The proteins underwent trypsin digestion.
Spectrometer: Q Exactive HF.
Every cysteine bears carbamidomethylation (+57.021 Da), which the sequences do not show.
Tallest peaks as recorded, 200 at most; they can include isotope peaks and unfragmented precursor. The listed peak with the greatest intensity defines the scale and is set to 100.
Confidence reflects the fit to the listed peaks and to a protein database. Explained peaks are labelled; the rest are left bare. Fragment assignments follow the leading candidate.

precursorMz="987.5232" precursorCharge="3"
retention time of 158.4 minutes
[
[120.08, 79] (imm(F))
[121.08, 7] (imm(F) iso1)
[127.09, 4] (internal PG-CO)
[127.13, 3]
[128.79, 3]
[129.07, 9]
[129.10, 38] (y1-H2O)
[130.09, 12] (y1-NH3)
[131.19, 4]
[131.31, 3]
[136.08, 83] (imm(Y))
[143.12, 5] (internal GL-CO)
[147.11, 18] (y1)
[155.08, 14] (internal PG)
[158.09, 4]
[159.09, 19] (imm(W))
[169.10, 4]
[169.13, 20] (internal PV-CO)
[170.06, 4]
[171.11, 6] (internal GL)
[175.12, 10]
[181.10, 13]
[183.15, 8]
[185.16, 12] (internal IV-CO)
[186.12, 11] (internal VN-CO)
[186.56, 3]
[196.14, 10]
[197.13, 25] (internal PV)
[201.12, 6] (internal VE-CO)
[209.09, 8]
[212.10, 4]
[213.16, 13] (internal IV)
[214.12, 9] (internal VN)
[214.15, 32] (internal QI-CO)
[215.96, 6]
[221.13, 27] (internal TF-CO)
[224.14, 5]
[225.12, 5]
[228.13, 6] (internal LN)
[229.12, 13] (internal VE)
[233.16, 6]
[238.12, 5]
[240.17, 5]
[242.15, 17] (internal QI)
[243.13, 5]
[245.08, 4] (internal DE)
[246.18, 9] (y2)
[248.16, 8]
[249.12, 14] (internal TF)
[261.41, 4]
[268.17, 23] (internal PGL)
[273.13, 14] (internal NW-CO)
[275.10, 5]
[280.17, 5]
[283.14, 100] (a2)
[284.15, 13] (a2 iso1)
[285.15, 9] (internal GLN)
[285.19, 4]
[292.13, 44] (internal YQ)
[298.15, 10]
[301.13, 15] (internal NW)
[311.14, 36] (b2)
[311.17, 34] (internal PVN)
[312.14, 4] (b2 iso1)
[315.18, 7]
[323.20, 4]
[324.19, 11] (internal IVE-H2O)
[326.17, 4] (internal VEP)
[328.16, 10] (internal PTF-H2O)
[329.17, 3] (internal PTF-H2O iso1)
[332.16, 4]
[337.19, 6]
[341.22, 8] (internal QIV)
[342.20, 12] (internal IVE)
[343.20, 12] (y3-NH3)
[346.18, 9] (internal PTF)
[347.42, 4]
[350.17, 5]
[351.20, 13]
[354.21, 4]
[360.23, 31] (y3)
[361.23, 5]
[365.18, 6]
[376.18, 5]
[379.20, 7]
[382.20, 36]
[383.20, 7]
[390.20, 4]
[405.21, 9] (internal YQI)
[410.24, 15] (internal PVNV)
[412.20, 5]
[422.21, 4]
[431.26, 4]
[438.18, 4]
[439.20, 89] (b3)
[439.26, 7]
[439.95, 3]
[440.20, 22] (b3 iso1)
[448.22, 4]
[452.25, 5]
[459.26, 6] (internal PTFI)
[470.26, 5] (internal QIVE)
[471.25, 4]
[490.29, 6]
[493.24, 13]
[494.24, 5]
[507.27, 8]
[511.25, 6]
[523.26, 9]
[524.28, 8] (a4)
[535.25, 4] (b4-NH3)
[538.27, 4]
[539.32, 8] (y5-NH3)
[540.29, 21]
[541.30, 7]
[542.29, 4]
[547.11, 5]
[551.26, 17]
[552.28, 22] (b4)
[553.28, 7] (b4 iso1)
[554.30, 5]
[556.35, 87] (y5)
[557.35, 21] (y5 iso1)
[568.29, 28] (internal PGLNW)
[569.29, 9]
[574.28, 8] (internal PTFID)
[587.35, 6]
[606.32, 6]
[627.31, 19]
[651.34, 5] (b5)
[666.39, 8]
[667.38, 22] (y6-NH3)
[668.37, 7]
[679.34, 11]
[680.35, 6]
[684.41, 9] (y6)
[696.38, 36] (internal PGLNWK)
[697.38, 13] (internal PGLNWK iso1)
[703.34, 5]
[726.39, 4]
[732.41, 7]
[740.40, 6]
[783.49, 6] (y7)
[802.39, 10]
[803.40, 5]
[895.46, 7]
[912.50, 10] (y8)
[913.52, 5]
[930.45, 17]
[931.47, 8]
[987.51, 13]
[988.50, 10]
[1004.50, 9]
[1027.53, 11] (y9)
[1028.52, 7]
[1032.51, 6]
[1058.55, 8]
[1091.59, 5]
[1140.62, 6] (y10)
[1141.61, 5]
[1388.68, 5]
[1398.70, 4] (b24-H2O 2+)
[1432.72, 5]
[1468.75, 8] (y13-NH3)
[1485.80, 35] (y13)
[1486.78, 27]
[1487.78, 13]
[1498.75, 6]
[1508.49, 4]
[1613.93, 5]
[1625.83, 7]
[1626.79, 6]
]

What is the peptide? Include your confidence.
FYQIVEPGLNWKPTFIDEVQPVNVK, probability 99%